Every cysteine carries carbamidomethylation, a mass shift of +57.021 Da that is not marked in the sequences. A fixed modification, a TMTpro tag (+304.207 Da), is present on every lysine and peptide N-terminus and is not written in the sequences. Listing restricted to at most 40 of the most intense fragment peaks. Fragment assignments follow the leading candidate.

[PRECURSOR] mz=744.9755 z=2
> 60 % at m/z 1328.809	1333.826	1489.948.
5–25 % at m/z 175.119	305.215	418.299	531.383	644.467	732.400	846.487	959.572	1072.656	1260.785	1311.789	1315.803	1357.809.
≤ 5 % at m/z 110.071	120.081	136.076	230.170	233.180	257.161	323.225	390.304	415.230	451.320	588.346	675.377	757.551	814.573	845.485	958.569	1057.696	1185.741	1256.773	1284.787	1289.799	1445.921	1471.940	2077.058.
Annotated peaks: 175.119 y1 +R, 588.346 y6, 675.377 y7 +S, 732.400 y8 +G, 845.485 y9 +L, 958.569 y10 +L, 418.299 b1 +L, 531.383 b2 +L, 644.467 b3 +L, 757.551 b4 +L, 814.573 b5 +G, 1057.696 b8 +SGV, 257.161 y2-NH3, 415.230 y4-NH3, 390.304 a1, 305.215 tag ion
Assignment: LLLLGSGVGTVR (99%)
Theoretical neutral mass: 1487.9360 Da
Precursor mass error: +0.3 ppm
Explained intensity: 18%
Cleavages seen: 8 of 11
Measured neutral mass: 1487.936 Da

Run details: The biological source of the sample is Rattus norvegicus. Sample conditions: material: hippocampus; time: young adult (8 weeks old at start); tmt mix: ethanol gavage and water gavage rats; fraction: 5. Enzyme used for proteolysis: trypsin. The instrument in this experiment was Q Exactive HF.